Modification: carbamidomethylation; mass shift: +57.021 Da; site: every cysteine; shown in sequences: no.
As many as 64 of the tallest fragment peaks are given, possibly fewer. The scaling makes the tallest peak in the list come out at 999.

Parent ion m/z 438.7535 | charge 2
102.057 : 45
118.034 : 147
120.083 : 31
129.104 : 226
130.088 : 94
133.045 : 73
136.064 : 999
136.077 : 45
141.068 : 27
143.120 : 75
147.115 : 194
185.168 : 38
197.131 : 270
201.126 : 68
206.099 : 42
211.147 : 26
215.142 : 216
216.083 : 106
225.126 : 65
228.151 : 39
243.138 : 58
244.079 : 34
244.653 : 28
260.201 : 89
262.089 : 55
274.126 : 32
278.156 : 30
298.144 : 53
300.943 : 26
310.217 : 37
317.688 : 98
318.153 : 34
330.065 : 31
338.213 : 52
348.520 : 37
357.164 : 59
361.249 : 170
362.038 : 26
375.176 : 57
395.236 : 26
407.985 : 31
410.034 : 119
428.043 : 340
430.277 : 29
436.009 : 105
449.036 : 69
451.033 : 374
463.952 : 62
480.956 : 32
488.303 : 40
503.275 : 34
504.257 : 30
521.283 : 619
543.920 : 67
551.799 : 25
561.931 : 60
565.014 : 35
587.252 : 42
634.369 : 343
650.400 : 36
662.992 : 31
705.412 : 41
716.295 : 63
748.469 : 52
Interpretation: ELICTLK - 98%
Formula: C38H69N9O12S
Precursor error: +15.7 ppm
Share of listed intensity explained: 39%
Cleavages seen: 5 of 6
Protein match: Glycosyl transferase family 1 domain-containing protein (CNY62_04685, A0A1D2LXV5)
Species: Brochothrix thermosphacta
Precursor neutral mass: 875.492 Da
Order taken from the database: E1-L2
What each peak is: 147.12 [y1 +K] | 260.20 [y2 +L] | 361.25 [y3 +T] | 521.28 [y4 +C] | 634.37 [y5 +I] | 317.69 [y5 2+] | 243.14 [b2 +EL] | 129.10 [y1-H2O] | 130.09 [y1-NH3] | 503.28 [y4-H2O] | 504.26 [y4-NH3] | 225.13 [b2-H2O] | 338.21 [b3-H2O] | 102.06 [a1] | 215.14 [a2] | 357.16 [internal-ICT-H2O] | 375.18 [internal-ICT] | 133.05 [immonium C(cam)]

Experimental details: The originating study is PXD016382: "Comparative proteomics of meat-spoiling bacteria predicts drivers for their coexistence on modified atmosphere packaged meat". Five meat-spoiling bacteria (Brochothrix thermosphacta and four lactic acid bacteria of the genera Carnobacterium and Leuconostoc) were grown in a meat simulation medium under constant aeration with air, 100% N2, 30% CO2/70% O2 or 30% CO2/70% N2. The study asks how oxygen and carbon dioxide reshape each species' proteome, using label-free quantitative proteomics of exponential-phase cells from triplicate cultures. Sample conditions: material: bacterial cells; medium: meat simulation medium; time: exponential growth phase. The digesting enzyme was trypsin. Instrument: Q Exactive HF-X, HCD.